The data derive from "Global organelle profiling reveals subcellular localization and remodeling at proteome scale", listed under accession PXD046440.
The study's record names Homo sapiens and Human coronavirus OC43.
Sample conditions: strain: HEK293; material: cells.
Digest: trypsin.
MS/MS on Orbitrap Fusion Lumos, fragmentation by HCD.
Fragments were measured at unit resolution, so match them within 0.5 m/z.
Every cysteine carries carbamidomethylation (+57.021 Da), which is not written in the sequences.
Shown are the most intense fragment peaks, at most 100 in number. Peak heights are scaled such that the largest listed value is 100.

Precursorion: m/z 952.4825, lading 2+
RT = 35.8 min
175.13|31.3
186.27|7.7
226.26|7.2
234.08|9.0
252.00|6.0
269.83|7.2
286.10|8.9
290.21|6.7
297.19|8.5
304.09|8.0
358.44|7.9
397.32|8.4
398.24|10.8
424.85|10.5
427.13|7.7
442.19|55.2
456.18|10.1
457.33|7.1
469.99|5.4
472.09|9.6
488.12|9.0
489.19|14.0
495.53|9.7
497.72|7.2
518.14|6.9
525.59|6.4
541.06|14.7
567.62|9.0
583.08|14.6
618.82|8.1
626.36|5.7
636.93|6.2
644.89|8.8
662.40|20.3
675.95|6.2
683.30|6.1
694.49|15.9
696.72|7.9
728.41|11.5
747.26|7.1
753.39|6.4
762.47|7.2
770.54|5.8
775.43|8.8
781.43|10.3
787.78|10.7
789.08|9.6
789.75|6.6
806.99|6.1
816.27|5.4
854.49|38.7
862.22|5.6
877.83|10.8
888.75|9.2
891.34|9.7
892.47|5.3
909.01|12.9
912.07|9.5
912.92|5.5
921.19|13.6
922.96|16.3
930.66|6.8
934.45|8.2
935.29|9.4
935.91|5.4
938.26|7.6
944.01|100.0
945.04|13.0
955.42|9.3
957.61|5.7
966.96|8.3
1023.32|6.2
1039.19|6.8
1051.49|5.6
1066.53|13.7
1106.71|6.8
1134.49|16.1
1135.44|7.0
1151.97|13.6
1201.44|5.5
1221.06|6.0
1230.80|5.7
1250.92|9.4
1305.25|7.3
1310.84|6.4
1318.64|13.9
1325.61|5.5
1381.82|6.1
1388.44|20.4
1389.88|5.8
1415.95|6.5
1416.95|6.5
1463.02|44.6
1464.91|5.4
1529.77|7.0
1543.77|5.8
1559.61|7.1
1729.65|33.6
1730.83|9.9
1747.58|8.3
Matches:
1. RIGDVLVNQFSGENAER, 99%
Elemental formula: C80H130N26O28 | Calculated mass: 1902.9548 Da | Error: -2.3 ppm | Intensity explained: 28% | Backbone bonds with an ion: 9 of 16 | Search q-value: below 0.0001 | From protein: A-kinase anchor protein 13 (AKAP13, Q12802) | Neutral mass: 1902.950 Da | Order not fixed by the main ion series: I2-D4, L6-V7, N8-F10, S11-E13
Ions assigned: 175.13 [y1], 252.00 [b2-H2O], 286.10 [y2-H2O], 304.09 [y2], 442.19 [b4], 472.09 [y4-NH3], 489.19 [y4], 541.06 [b5], 626.36 [a6], 753.39 [b7], 762.47 [y7], 891.34 [y8-H2O], 1134.49 [y10-NH3], 1135.44 [y10-NH3 isotope], 1463.02 [y13], 1529.77 [b14], 1559.61 [y14-H2O], 1729.65 [b16], 1730.83 [b16 isotope], 1747.58 [y16]